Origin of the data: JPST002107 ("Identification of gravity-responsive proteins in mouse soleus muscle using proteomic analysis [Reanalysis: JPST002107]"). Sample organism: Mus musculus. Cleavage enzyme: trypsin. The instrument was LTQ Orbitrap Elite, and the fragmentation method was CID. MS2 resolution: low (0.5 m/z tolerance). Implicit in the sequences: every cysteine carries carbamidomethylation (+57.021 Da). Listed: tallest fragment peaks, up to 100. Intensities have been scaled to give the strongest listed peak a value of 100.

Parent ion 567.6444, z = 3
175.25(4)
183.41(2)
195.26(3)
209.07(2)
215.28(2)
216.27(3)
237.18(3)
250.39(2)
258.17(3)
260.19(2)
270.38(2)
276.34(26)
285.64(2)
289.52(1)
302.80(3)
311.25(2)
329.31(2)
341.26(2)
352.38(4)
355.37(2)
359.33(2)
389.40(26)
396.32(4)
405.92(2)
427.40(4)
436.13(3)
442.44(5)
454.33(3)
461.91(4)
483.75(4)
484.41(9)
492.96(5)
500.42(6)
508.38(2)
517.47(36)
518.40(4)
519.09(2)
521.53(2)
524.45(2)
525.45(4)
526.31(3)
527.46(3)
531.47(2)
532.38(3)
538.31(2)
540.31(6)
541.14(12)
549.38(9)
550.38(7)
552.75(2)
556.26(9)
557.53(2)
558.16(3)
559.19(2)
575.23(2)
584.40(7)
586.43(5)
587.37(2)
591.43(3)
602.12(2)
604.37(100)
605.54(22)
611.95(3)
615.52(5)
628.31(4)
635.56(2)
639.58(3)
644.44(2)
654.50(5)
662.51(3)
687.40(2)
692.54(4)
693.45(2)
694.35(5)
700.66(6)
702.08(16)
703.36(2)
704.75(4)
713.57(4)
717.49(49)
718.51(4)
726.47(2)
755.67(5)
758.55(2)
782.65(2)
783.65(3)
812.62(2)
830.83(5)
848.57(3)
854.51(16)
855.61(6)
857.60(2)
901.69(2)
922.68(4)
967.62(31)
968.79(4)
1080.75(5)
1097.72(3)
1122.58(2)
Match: (carb)-QLEEKEALISQLTR 60%; QLEEK(carb)EALISQLTR 5%; none of these 35%
Neutral mass: 1699.911 Da
Marked peaks (best match): y1 = 175.25 | y2 = 276.34 | y3 = 389.40 | y4 = 517.47 | y5 = 604.37 | y6 = 717.49 | y8 = 901.69 | b9 = 1097.72 | b9 2+ = 549.38 | b7-NH3 = 854.51 | y4 iso1 = 518.40 | y5 iso1 = 605.54 | y6 iso1 = 718.51 | b7-NH3 iso1 = 855.61